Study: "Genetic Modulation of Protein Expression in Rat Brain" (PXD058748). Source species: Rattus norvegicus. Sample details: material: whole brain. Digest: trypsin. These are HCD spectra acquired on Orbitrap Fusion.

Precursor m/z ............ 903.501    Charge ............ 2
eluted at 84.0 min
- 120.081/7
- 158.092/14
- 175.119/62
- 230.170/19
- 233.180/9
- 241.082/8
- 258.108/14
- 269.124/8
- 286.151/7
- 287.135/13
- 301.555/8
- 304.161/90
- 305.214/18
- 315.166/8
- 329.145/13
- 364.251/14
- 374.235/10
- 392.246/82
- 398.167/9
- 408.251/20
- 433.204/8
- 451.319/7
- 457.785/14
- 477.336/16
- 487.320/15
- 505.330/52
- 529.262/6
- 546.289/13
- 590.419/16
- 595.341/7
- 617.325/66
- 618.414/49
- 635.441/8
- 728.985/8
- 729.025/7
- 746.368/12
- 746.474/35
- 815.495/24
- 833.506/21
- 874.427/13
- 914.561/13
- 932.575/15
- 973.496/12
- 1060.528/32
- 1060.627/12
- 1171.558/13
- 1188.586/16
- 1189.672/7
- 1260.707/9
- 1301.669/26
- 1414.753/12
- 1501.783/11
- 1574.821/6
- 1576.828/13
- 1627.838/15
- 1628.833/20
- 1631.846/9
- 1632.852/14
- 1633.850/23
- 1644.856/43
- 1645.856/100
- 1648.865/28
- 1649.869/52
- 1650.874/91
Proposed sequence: [+304.2071]-SLLQSVQEALEER
Match probability: 99%
Molecular formula: C71[13C]7H133N19[15N]2O27; Monoisotopic mass: 1804.9855 Da; Intensity explained: 60%; Bond coverage: 12 of 12; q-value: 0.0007; Source protein: Mitogen-activated protein kinase kinase kinase kinase (Map4k2, A6HZG5); Residues: 367-379; Taxon: Rattus norvegicus
Interpreted peaks:
  158.092 y1-NH3
  175.119 y1
  258.108 internal-QE
  286.151 y2-H2O
  287.135 y2-NH3
  304.161 y2
  305.214 cleaved tag
  315.166 internal-QSV
  329.145 internal-QEA
  364.251 a1
  392.246 b1
  433.204 y3
  477.336 a2
  487.320 b2-H2O
  505.330 b2
  529.262 y4-NH3
  546.289 y4
  590.419 a3
  617.325 y5
  618.414 b3
  746.368 y6
  746.474 b4
  815.495 b5-H2O
  833.506 b5
  874.427 y7
  914.561 b6-H2O
  932.575 b6
  973.496 y8
  1060.528 y9
  1060.627 b7
  1171.558 y10-NH3
  1188.586 y10
  1189.672 b8
  1260.707 b9
  1301.669 y11
  1414.753 y12